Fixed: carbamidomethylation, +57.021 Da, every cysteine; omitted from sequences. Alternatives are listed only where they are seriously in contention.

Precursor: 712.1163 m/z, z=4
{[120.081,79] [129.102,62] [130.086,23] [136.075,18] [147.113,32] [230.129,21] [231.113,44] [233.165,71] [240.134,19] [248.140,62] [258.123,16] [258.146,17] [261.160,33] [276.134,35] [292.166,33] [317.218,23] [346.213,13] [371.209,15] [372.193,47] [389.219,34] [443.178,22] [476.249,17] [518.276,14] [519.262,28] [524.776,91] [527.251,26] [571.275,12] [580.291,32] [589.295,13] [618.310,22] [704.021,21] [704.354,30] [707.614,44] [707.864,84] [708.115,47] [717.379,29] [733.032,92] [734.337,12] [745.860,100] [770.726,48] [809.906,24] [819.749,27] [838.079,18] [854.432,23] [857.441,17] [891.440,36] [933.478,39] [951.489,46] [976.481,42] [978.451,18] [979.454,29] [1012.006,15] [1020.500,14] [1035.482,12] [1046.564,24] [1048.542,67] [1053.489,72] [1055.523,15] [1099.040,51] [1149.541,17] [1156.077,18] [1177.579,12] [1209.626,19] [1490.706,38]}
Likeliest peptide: QFLFISSAGIYKPTDEPPHVEGDAVK - 99%
PTMs: none; Chemical formula: C131H197N31O40; Calculated mass: 2844.4334 Da; Precursor mass error: +0.9 ppm; Matched intensity: 81%; Backbone bonds with an ion: 18 of 25; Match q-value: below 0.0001; Protein: Chloroplast stem-loop binding protein of 41 kDa a (KIW84_061687, A0A9D4W580); Protein's organism: Pisum sativum; Order taken from the database: Q1-F2, A8-G9, P13-D15, E21-D23, A24-V25
Marked peaks:
y1: 147.113
y3: 317.218
y6: 618.310
y7: 717.379
y8: 854.432
y9(2+): 476.249
y10: 1048.542
y10(2+): 524.776
y11: 1177.579
y11(2+): 589.295
y14: 1490.706
y14(2+): 745.860
y15(2+): 809.906
y16(2+): 891.440
y19(2+): 1012.006
y20(2+): 1055.523
y20(3+): 704.021
y21(2+): 1099.040
y21(3+): 733.032
y22(3+): 770.726
y23(3+): 819.749
y24(3+): 857.441
b2: 276.134
b3: 389.219
b9: 951.489
y1-H2O: 129.102
y1-NH3: 130.086
y11-H2O(2+): 580.291
b2-H2O: 258.123
b3-H2O: 371.209
b3-NH3: 372.193
b4-H2O: 518.276
b4-NH3: 519.262
b9-H2O: 933.478
b10-H2O: 1046.564
b11-H2O: 1209.626
a2: 248.140
parent-H2O(4+): 707.614
parent-NH3(4+): 707.864
int. FL-CO: 233.165
int. FL: 261.160
int. YK: 292.166
int. PTDE: 443.178
F immonium: 120.081
Y immonium: 136.075
y20(3+) isotope: 704.354
parent-NH3(4+) isotope: 708.115

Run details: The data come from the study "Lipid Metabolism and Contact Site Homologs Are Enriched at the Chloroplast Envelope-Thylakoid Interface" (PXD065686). The sample was obtained from Lathyrus oleraceus. Conditions of this sample: material: chloroplast membrane fraction; extract: sucrose gradient membrane fraction, in-gel tryptic digest. The proteins had been digested by trypsin. The instrument in this experiment was Orbitrap Eclipse.